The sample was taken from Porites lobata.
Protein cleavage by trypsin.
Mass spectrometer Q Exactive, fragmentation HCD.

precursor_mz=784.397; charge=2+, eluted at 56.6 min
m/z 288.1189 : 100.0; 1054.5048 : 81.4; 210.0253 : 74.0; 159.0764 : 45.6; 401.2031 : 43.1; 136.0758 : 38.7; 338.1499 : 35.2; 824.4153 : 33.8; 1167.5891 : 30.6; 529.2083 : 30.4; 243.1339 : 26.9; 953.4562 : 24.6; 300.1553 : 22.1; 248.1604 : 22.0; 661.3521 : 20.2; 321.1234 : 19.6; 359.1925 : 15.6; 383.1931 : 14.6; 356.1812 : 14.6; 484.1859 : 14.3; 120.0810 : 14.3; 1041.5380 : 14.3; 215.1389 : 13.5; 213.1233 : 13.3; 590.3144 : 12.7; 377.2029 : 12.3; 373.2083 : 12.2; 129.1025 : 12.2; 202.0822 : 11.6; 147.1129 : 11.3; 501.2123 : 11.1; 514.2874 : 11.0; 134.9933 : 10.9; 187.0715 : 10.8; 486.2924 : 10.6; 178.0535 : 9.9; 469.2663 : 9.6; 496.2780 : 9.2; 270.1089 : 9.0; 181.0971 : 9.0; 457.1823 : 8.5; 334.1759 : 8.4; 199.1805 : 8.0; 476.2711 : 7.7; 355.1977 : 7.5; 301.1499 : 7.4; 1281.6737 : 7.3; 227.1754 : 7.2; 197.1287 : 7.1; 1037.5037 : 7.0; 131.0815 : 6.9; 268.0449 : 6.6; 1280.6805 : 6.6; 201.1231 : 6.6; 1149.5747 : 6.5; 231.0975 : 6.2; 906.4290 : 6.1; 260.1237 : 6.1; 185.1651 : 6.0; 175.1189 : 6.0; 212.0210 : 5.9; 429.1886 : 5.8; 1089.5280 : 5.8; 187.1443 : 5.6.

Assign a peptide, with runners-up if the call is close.
TGELLTEYANVETK
Confidence: secure

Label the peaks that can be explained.
y1 (147.1129) | y2 (248.1604) | y3 (377.2029) | y4 (476.2711) | y5 (590.3144) | y6 (661.3521) | y7 (824.4153) | y8 (953.4562) | y9 (1054.5048) | y10 (1167.5891) | y11 (1280.6805) | b2 (159.0764) | b3 (288.1189) | b4 (401.2031) | b5 (514.2874) | y1-H2O (129.1025) | y3-H2O (359.1925) | y10-H2O (1149.5747) | b3-H2O (270.1089) | b4-H2O (383.1931) | b5-H2O (496.2780) | a2 (131.0815) | a3 (260.1237) | a4 (373.2083) | a5 (486.2924) | internal GE (187.0715) | internal LT-CO (187.1443) | internal LT-H2O (197.1287) | internal LL-CO (199.1805) | internal LT (215.1389) | internal LL (227.1754) | internal TE (231.0975) | internal EL (243.1339) | internal GEL (300.1553) | immonium Y (136.0758) | y11 iso1 (1281.6737)

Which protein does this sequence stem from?
Uncharacterized protein (PLOB_00018911, A0ABN8NHV1), residues 225 to 238.

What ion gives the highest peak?
m/z 288.1189 represents b3, namely the first 3 residues (TGE), charge 1+.

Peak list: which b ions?
b2, b3, b4 and b5.